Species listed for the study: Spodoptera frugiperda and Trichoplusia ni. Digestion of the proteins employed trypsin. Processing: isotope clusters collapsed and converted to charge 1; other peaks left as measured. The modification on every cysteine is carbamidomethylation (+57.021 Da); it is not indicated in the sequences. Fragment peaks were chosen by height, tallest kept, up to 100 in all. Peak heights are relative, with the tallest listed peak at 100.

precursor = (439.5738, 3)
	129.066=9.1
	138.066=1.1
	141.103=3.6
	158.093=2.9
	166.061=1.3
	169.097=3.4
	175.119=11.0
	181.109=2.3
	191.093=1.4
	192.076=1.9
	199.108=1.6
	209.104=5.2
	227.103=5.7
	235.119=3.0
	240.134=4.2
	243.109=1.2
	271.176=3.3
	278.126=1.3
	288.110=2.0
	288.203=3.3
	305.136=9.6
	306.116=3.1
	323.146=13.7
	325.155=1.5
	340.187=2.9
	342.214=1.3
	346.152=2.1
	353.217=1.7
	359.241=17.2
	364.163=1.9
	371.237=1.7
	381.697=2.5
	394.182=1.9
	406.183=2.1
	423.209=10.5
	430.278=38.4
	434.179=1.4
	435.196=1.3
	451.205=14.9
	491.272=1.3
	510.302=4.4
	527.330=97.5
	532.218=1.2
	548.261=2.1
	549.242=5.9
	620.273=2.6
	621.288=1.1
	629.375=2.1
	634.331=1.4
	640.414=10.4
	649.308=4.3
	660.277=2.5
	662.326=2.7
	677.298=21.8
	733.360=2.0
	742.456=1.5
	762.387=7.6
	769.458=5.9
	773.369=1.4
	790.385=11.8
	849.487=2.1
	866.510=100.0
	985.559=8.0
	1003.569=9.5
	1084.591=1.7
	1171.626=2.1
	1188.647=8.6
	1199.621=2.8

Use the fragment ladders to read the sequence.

The precursor sits at m/z 439.5738 with charge 3+, so the neutral mass is 1315.700 Da.

Reading the y ions from the C-terminus, with water plus a proton (19.018) as the start:
y1 175.119: +156.101 = R
y2 288.203: +113.084 = L/I
y3 359.241: +71.038 = A
y4 430.278: +71.037 = A
y5 527.330: +97.052 = P
y6 640.414: +113.084 = L/I
y7 769.458: +129.044 = E
y8 866.510: +97.052 = P
y9 1003.569: +137.059 = H
y11 1188.647: +185.078 = a gap that could be A + N, or G + Q
From the final y ion to the whole peptide (MH+): 128.06 = a gap that could be Q, or A + G

b ladder, read from the N-terminal end, beginning with a proton (1.007):
b 129.066: +128.059 = a gap that could be Q, or A + G
b 243.109: +114.043 = N
b 451.205: +208.096 = a gap that could be A + H
b 548.261: +97.056 = P
b 677.298: +129.037 = E
b 790.385: +113.087 = L/I

Joining the ladders at b 243.109 and y 1003.569: 71.04 = A

What the steps support is <gap 128.059>NAHPELPAALR; they leave the rest open. L = Leu or Ile.

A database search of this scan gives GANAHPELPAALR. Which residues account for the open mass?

GA weighs 128.059, for the gap of 128.059.
Whole peptide: calculated 1315.700 Da, measured 1315.700.

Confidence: 99%
Assignments:
129.066  b2
141.103  internal-PA-CO
158.093  y1-NH3
169.097  internal-PA
175.119  y1
181.109  internal-AH-CO
199.108  internal-PE-CO
209.104  internal-AH
227.103  internal-PE
235.119  internal-HP
240.134  internal-PAA
243.109  b3
271.176  y2-NH3
288.203  y2
323.146  internal-NAH
340.187  internal-PEL
342.214  y3-NH3
346.152  internal-HPE-H2O
353.217  internal-LPAA
359.241  y3
364.163  internal-HPE
394.182  internal-ANAH
423.209  a5
430.278  y4
434.179  b5-NH3
435.196  internal-AHPE
451.205  b5
510.302  y5-NH3
527.330  y5
548.261  b6
640.414  y6
649.308  a7
660.277  b7-NH3
677.298  b7
762.387  a8
769.458  y7
790.385  b8
849.487  y8-NH3
866.510  y8
985.559  y9-H2O
1003.569  y9
1171.626  y11-NH3
1188.647  y11